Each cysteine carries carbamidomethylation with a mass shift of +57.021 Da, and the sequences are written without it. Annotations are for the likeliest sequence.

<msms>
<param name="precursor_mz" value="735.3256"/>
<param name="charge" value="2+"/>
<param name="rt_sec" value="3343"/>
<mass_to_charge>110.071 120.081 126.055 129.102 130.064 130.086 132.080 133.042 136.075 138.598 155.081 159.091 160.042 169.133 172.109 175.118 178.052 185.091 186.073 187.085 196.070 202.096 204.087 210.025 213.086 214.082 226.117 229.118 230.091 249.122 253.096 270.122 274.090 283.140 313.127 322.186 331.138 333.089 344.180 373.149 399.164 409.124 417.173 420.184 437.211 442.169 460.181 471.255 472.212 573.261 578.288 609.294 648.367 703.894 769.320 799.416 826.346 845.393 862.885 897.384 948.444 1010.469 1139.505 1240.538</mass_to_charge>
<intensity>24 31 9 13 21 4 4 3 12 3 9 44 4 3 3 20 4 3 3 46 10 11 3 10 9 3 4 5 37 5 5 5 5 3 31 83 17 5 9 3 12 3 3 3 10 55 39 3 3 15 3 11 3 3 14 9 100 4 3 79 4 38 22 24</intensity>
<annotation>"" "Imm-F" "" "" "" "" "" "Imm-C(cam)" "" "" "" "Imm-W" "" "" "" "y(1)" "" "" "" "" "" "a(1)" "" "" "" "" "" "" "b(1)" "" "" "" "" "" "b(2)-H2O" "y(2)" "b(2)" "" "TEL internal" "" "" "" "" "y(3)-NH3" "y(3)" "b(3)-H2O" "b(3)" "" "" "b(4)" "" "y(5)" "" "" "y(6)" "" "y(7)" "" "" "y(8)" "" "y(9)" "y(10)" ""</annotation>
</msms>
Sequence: (carb)-WTELAGCTADFR
Probability correct: 0.90
Molecular formula: C63H92N18O21S
Precursor error: -2.6 ppm
Explained intensity: 68%
Backbone bonds with an ion: 10 of 11
Protein: Vesicular integral-membrane protein VIP36 (LMAN2, Q12907)
Residues: 196-207
Measured neutral mass: 1468.637 Da

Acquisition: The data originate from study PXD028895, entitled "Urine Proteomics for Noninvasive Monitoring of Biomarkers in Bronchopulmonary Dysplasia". The sample material stems from Homo sapiens. Conditions of this sample: material: urine; time: within 72 hours of birth; extract: MStern Blotting tryptic digest. Digestion: trypsin. Instrument: Q Exactive, HCD.